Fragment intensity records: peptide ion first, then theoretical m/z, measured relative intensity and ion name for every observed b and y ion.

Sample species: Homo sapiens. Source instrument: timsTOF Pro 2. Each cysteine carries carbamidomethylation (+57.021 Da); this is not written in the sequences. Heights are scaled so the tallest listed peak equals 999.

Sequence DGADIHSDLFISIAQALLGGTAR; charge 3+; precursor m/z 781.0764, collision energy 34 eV
* mz=347.204 rel_int=345 ann=y3
* mz=359.120 rel_int=464 ann=b4
* mz=404.225 rel_int=547 ann=y4
* mz=461.247 rel_int=785 ann=y5
* mz=462.707 rel_int=392 ann=b9^2+
* mz=479.277 rel_int=535 ann=y10^2+
* mz=535.819 rel_int=500 ann=y11^2+
* mz=574.331 rel_int=856 ann=y6
* mz=592.783 rel_int=250 ann=b11^2+
* mz=609.263 rel_int=488 ann=b6
* mz=636.299 rel_int=738 ann=b12^2+
* mz=687.415 rel_int=999 ann=y7
* mz=696.295 rel_int=119 ann=b7
* mz=728.359 rel_int=476 ann=b14^2+
* mz=758.452 rel_int=476 ann=y8
* mz=792.389 rel_int=428 ann=b15^2+
* mz=811.322 rel_int=131 ann=b8
* mz=827.907 rel_int=535 ann=b16^2+
* mz=884.449 rel_int=535 ann=b17^2+
* mz=886.510 rel_int=262 ann=y9
* mz=924.406 rel_int=488 ann=b9
* mz=940.991 rel_int=131 ann=b18^2+
* mz=957.548 rel_int=464 ann=y10
* mz=1070.632 rel_int=250 ann=y11
* mz=1071.474 rel_int=654 ann=b10
* mz=1157.664 rel_int=333 ann=y12
* mz=1184.558 rel_int=131 ann=b11
* mz=1271.590 rel_int=119 ann=b12

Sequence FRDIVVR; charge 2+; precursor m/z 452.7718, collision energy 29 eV
* mz=274.187 rel_int=338 ann=y2
* mz=304.177 rel_int=619 ann=b2
* mz=373.256 rel_int=366 ann=y3
* mz=419.204 rel_int=760 ann=b3
* mz=486.340 rel_int=830 ann=y4
* mz=532.288 rel_int=830 ann=b4
* mz=601.367 rel_int=760 ann=y5
* mz=631.356 rel_int=999 ann=b5
* mz=730.425 rel_int=676 ann=b6
* mz=757.468 rel_int=155 ann=y6

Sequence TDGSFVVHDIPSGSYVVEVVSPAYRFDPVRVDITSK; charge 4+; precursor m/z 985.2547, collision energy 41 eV
* mz=448.277 rel_int=88 ann=y4
* mz=507.801 rel_int=184 ann=y9^2+
* mz=607.272 rel_int=88 ann=b6
* mz=706.341 rel_int=96 ann=b7
* mz=831.394 rel_int=561 ann=b16^2+
* mz=843.400 rel_int=123 ann=b8
* mz=882.476 rel_int=289 ann=y15^2+
* mz=925.992 rel_int=999 ann=y16^2+
* mz=958.427 rel_int=315 ann=b9
* mz=975.526 rel_int=210 ann=y17^2+
* mz=1025.060 rel_int=614 ann=y18^2+
* mz=1071.510 rel_int=324 ann=b10
* mz=1089.581 rel_int=631 ann=y19^2+
* mz=1139.115 rel_int=359 ann=y20^2+
* mz=1399.649 rel_int=254 ann=b14
* mz=1434.250 rel_int=88 ann=y26^2+
* mz=1462.709 rel_int=88 ann=b27^2+

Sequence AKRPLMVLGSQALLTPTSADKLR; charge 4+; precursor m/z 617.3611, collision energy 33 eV
* mz=349.213 rel_int=776 ann=b6^2+
* mz=416.298 rel_int=563 ann=y3
* mz=444.251 rel_int=924 ann=y8^2+
* mz=483.799 rel_int=117 ann=b9^2+
* mz=494.775 rel_int=999 ann=y9^2+
* mz=527.315 rel_int=436 ann=b10^2+
* mz=531.325 rel_int=457 ann=y4
* mz=566.377 rel_int=531 ann=b5
* mz=602.362 rel_int=553 ann=y5
* mz=626.863 rel_int=117 ann=b12^2+
* mz=643.377 rel_int=287 ann=y12^2+
* mz=683.405 rel_int=340 ann=b13^2+
* mz=689.394 rel_int=117 ann=y6
* mz=697.418 rel_int=266 ann=b6
* mz=790.442 rel_int=468 ann=y7
* mz=790.471 rel_int=308 ann=b15^2+
* mz=796.486 rel_int=298 ann=b7
* mz=887.495 rel_int=765 ann=y8
* mz=909.570 rel_int=308 ann=b8
* mz=988.542 rel_int=106 ann=y9
* mz=1101.626 rel_int=266 ann=y10
* mz=1214.710 rel_int=138 ann=y11
* mz=1252.719 rel_int=117 ann=b12

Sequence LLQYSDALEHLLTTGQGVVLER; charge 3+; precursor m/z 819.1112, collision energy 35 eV
* mz=227.175 rel_int=999 ann=b2
* mz=304.162 rel_int=293 ann=y2
* mz=355.234 rel_int=586 ann=b3
* mz=400.735 rel_int=813 ann=y7^2+
* mz=417.246 rel_int=519 ann=y3
* mz=479.769 rel_int=839 ann=y9^2+
* mz=516.314 rel_int=999 ann=y4
* mz=518.297 rel_int=440 ann=b4
* mz=530.293 rel_int=320 ann=y10^2+
* mz=585.793 rel_int=599 ann=b10^2+
* mz=605.329 rel_int=573 ann=b5
* mz=615.382 rel_int=506 ann=y5
* mz=642.335 rel_int=786 ann=b11^2+
* mz=643.377 rel_int=320 ann=y12^2+
* mz=672.404 rel_int=972 ann=y6
* mz=711.907 rel_int=653 ann=y13^2+
* mz=720.356 rel_int=613 ann=b6
* mz=749.401 rel_int=306 ann=b13^2+
* mz=776.428 rel_int=386 ann=y14^2+
* mz=800.462 rel_int=533 ann=y7
* mz=832.970 rel_int=573 ann=y15^2+
* mz=857.484 rel_int=853 ann=y8
* mz=868.489 rel_int=306 ann=y16^2+
* mz=904.477 rel_int=133 ann=b8
* mz=926.002 rel_int=533 ann=y17^2+
* mz=958.532 rel_int=453 ann=y9
* mz=969.518 rel_int=746 ann=y18^2+
* mz=970.510 rel_int=719 ann=b18^2+
* mz=1051.050 rel_int=759 ann=y19^2+
* mz=1059.579 rel_int=639 ann=y10
* mz=1115.079 rel_int=813 ann=y20^2+
* mz=1171.621 rel_int=546 ann=y21^2+
* mz=1172.663 rel_int=573 ann=y11
* mz=1283.663 rel_int=333 ann=b11
* mz=1285.747 rel_int=559 ann=y12
* mz=1396.747 rel_int=146 ann=b12
* mz=1422.806 rel_int=133 ann=y13